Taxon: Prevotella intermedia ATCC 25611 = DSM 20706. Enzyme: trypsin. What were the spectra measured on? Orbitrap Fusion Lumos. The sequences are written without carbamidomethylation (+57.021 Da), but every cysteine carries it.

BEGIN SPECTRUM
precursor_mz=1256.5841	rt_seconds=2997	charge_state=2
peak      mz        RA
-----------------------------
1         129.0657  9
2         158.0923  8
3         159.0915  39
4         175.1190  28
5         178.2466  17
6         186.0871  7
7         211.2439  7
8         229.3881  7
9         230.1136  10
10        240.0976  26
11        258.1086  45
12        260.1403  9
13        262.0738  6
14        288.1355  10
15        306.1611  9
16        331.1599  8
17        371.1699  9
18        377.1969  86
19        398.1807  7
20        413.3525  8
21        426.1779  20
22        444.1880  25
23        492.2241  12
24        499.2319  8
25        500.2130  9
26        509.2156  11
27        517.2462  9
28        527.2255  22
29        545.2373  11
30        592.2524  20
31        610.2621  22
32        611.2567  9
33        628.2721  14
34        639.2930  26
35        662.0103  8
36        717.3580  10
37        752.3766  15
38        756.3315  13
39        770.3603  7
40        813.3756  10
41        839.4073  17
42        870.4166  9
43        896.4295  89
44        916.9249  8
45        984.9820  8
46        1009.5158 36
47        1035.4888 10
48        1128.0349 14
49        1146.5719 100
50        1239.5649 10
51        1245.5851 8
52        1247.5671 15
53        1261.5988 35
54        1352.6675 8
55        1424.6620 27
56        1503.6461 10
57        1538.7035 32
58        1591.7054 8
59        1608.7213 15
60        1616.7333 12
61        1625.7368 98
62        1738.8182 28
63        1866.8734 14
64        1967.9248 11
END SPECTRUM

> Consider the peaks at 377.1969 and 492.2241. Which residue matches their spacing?
A difference of 115.0272 is observed; it matches aspartate (D), residue mass 115.0269.

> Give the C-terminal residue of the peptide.
Arginine, symbol R.

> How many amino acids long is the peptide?
Residue count: 21.

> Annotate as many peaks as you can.
175.1190 -> y1 | 306.1611 -> y2 | 377.1969 -> y3 | 492.2241 -> y4 | 639.2930 -> y5 | 752.3766 -> y6 | 839.4073 -> y7 | 896.4295 -> y8 | 1009.5158 -> y9 | 1146.5719 -> y10 | 1261.5988 -> y11 | 1424.6620 -> y12 | 1538.7035 -> y13 | 1625.7368 -> y14 | 813.3756 -> y14++ | 1738.8182 -> y15 | 1866.8734 -> y16 | 1967.9248 -> y17 | 1128.0349 -> y19++ | 258.1086 -> b2 | 444.1880 -> b3 | 545.2373 -> b4 | 1503.6461 -> b12 | 1616.7333 -> b13 | 158.0923 -> y1-NH3 | 1608.7213 -> y14-NH3 | 240.0976 -> b2-H2O | 426.1779 -> b3-H2O | 527.2255 -> b4-H2O | 628.2721 -> b5-H2O | 756.3315 -> b6-H2O | 230.1136 -> a2 | 1247.5671 -> p-H2O++ | 260.1403 -> int(WT-CO) | 288.1355 -> int(WT) | 331.1599 -> int(TTQ) | 159.0915 -> imm(W)

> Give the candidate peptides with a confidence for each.
EQWTTQISNYDHLGSIFDAMR (prob. 99%)

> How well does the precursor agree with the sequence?
m/z (calc) = 1256.5817; error = +1.9 ppm.